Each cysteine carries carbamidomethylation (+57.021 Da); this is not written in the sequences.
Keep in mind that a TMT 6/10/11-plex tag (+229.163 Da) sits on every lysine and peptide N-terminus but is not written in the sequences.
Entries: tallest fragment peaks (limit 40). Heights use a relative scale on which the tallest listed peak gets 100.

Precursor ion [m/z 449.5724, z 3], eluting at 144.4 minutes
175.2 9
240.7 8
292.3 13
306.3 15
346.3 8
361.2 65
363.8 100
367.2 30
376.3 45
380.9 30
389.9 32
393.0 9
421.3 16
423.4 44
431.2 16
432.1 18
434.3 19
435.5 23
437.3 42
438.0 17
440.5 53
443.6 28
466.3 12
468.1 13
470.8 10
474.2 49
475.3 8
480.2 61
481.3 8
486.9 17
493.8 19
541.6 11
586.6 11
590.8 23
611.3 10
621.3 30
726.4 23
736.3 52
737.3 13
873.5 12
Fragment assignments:
| m/z | ion |
|---|---|
| 363.8 | b4++ |
| 361.2 | y3 |
| 480.2 | b2 |
| 736.3 | y6 |
| 474.2 | y4 |
| 437.3 | b5++ |
| 367.2 | b1 |
| 621.3 | y5 |
| 443.6 | prec-H2O+++ |
| 726.4 | b4 |
| 493.8 | b6++ |
| 434.3 | y7++ |
| 306.3 | b3++ |
| 737.3 | y6 isotope |
| 873.5 | b5 |
| 611.3 | b3 |
| 175.2 | y1 |
| 475.3 | y4 isotope |
| 240.7 | b2++ |
| 481.3 | b2 isotope |
Call: HLMDFLADR (prob. 99%)
Formula: C57[13C]4H96N15[15N]O16S
Theoretical neutral mass: 1345.7015 Da
Mass error: -4.6 ppm
Bond coverage: 7 of 8
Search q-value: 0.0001
Measured neutral mass: 1345.695 Da
Specificity: one end was not made by the enzyme

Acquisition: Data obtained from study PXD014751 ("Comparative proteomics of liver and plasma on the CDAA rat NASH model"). The sample was obtained from Rattus norvegicus. Liver homogenised, or plasma depleted of six abundant proteins; SDS denaturation, TCEP/iodoacetamide, acetone precipitation, trypsin/LysC digest, TMT labelling, high-pH reversed-phase fractionation into 8 fractions; nanoLC C18 75 cm, Orbitrap Fusion Lumos SPS-MS3. Sample conditions: strain: Han Wistar (RjHan:WI); time: 12 weeks on diet; diet: CDAA and CSAA animals mixed in one TMT plex. The protease used was trypsin. Instrument: Orbitrap Fusion Lumos, CID. Fragment masses are of low resolution, good to about 0.5 m/z.